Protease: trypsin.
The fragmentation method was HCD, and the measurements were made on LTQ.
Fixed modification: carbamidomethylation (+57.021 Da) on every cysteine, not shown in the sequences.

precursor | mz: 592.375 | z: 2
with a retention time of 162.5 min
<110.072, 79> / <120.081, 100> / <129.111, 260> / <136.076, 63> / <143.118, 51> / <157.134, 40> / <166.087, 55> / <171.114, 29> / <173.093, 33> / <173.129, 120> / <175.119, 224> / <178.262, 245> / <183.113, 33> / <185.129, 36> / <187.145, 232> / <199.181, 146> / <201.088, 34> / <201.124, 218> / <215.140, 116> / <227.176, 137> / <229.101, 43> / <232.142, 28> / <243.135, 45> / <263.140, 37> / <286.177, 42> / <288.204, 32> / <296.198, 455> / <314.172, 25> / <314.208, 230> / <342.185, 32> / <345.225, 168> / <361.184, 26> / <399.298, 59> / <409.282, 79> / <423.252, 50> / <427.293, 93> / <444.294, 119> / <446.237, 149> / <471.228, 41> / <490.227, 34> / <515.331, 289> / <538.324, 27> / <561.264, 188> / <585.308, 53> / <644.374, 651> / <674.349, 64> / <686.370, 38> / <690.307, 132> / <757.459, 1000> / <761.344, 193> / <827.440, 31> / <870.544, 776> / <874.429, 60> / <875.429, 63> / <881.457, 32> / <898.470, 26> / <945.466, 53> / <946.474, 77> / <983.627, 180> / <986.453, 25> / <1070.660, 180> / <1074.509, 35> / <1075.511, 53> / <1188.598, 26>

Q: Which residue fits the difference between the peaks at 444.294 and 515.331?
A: The peaks are 71.037 apart, matching alanine (A) with residue mass 71.037.

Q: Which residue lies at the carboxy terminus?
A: Arginine, i.e. R.

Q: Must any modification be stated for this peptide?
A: Nope.

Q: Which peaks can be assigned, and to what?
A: {"y1": 175.119, "y2": 288.204, "y3": 345.225, "y4": 444.294, "y5": 515.331, "y6": 644.374, "y7": 757.459, "y8": 870.544, "y9": 983.627, "y10": 1070.660, "b2": 201.124, "b3": 314.208, "b4": 427.293, "b2-H2O": 183.113, "b3-H2O": 296.198, "b4-H2O": 409.282, "a2": 173.129, "a4": 399.298, "AV-CO internal": 143.118, "AV internal": 171.114, "EA-CO internal": 173.093, "IL-CO internal": 199.181, "EA internal": 201.088, "LE-CO internal": 215.140, "IL internal": 227.176, "LE internal": 243.135, "LEA internal": 314.172}

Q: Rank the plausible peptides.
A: LSILLEAVGIR (99%)

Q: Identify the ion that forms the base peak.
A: Ion: y7. m/z: 757.459. Corresponds to the last 7 residues (LEAVGIR), charge 1+.